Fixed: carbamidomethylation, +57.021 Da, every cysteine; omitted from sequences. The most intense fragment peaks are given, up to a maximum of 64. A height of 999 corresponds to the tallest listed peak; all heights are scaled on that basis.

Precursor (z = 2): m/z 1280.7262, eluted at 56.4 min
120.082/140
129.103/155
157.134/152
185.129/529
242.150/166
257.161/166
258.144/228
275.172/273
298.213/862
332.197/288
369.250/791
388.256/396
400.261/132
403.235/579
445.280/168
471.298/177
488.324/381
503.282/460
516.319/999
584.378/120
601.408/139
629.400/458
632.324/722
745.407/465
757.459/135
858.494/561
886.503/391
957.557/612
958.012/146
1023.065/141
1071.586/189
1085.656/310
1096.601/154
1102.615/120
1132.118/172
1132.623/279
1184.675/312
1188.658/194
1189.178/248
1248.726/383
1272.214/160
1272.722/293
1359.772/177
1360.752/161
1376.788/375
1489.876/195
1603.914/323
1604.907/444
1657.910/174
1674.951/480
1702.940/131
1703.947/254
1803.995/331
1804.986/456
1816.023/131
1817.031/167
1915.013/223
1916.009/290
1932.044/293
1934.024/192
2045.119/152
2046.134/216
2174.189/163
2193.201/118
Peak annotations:
y2: 275.172
y3: 388.256
y4: 503.282
y5: 632.324
y6: 745.407
y7: 858.494
y9: 1085.656
y10: 1248.726
y11: 1376.788
y12: 1489.876
y14: 1674.951
y15: 1803.995
y16: 1932.044
y17: 2045.119
y17++: 1023.065
y18++: 1096.601
y19++: 1132.118
y20++: 1188.658
b2: 185.129
b3: 298.213
b4: 369.250
b5: 516.319
b6: 629.400
b7: 757.459
b8: 886.503
b10: 1071.586
b11: 1184.675
b15: 1702.940
b16: 1816.023
y1-H2O: 129.103
y2-H2O: 257.161
y2-NH3: 258.144
y11-NH3: 1359.772
y14-NH3: 1657.910
y16-NH3: 1915.013
y16-NH3++: 958.012
y18-H2O: 2174.189
a2: 157.134
a5: 488.324
a6: 601.408
p-NH3++: 1272.214
LQ internal: 242.150
LAF internal: 332.197
LLAF internal: 445.280
immonium F: 120.082
y19++ M+1: 1132.623
p-NH3++ M+1: 1272.722
b15 M+1: 1703.947
y15 M+1: 1804.986
b16 M+1: 1817.031
y16-NH3 M+1: 1916.009
y17 M+1: 2046.134
Proposed sequence: ALLAFLQEANIQYKVLIEDLQK (prob. 99%)
Mass error: +2.6 ppm
Share of listed intensity explained: 83%
Protein match: Carboxypeptidase A6 (CPA6, Q8N4T0)
Species: Homo sapiens
Precursor neutral mass: 2559.438 Da

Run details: Source organism: Homo sapiens. Digest: trypsin. Fragment ions were generated by HCD.